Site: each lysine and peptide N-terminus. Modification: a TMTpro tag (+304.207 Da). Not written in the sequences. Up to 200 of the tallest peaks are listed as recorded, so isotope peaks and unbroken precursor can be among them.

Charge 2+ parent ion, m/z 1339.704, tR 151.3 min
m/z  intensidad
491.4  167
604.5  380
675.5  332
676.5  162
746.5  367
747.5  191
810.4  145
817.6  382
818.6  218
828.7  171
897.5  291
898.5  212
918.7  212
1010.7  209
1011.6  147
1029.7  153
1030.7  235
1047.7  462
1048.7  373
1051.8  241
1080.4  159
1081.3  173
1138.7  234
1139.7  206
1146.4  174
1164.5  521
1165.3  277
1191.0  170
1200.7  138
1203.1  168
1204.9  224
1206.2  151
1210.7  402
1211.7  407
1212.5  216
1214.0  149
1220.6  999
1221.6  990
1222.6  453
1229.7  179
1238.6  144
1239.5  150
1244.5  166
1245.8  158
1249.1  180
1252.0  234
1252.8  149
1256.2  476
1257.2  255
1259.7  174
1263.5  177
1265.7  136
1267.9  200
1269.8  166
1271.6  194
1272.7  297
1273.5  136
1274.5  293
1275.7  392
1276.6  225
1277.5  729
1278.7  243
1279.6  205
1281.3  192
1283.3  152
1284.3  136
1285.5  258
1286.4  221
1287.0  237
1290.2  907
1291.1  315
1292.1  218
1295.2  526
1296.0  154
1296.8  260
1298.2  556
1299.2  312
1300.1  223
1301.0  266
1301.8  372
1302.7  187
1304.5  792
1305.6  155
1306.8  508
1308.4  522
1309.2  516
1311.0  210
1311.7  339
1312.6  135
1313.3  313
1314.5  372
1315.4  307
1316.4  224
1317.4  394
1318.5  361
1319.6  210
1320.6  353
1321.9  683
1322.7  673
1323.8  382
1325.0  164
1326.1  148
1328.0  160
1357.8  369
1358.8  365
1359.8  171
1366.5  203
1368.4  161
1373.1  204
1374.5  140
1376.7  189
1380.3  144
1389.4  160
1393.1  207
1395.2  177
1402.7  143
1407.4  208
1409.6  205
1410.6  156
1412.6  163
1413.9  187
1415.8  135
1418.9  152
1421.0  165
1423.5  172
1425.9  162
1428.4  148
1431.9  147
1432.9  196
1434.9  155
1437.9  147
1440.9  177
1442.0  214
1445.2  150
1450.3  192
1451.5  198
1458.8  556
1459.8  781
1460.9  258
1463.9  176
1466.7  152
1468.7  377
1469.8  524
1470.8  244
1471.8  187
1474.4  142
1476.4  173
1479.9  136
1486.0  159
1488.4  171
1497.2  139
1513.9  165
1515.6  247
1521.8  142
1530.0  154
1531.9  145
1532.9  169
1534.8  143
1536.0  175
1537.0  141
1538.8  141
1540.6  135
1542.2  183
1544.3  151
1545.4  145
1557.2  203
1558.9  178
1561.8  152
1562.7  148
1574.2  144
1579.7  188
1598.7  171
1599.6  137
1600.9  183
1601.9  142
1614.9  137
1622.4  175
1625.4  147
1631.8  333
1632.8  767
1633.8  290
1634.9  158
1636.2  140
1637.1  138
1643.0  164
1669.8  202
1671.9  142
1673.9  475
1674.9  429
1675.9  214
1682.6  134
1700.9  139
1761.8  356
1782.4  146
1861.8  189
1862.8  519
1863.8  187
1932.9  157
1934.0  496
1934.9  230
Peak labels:
- b2, 491.4
- b3, 604.5
- b4, 675.5
- b4 M+1, 676.5
- b5, 746.5
- b5 M+1, 747.5
- y7, 810.4
- b6, 817.6
- b6 M+1, 818.6
- y8, 897.5
- y8 M+1, 898.5
- b7, 918.7
- y9, 1010.7
- y9 M+1, 1011.6
- b8-H2O, 1029.7
- b8, 1047.7
- b8 M+1, 1048.7
- b9, 1210.7
- y11, 1220.6
- y12, 1321.9
- y12 M+1, 1322.7
- b10, 1357.8
- b10 M+1, 1358.8
- b11-H2O, 1440.9
- b11, 1458.8
- y13, 1468.7
- y14, 1631.8
- y16, 1861.8
- y17, 1932.9
First choice: SVLAAATEYFTPLLSGQFSESR (almost certain, 99%)
Formula: C115[13C]7H189N27[15N]2O38
Explained intensity: 19%
Cleavages seen: 13 of 21
Residues the ladder does not order: S1-V2, P12-L13, G16-R22

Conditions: Sample source (organism): Homo sapiens. The sample: strain: HEK293T; material: cultured cells; extract: AHA-labelled newly synthesized proteins, streptavidin enrichment. Proteins were subjected to digestion with trypsin. Acquired on Orbitrap Fusion Lumos with CID. The fragment scans are low resolution (about ±0.5 m/z).